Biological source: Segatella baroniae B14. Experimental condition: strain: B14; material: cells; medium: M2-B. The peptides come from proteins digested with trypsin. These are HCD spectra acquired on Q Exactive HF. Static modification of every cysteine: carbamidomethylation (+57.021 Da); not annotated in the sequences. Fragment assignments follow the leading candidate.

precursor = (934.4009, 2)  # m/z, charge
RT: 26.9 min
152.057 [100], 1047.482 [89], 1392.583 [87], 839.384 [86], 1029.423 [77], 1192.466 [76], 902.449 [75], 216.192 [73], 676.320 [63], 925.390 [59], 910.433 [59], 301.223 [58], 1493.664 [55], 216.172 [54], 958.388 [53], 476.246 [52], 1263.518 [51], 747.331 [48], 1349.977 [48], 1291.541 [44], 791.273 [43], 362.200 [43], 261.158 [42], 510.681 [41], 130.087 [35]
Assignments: 130.087 is y1-NH3 | 261.158 is y2 | 362.200 is y3 | 476.246 is y4 | 676.320 is y6 | 747.331 is y13^2 | 839.384 is y7 | 910.433 is y8 | 925.390 is precursor-H2O^2 | 958.388 is b9 | 1029.423 is b10 | 1047.482 is y9 | 1192.466 is b11 | 1263.518 is b12 | 1291.541 is y11 | 1392.583 is y12 | 1493.664 is y13
Best hit: GTSETTEN[Deamidated]HAYAENTNK
Estimated confidence: 0.95
Close rivals: none
Intensity explained: 67% | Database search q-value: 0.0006 | From protein: Outer membrane protein (PBR_0732, D8DT53) | Location: 508-524 | Order not shown by the fragments: G1-E4, E7-N8, N16-K17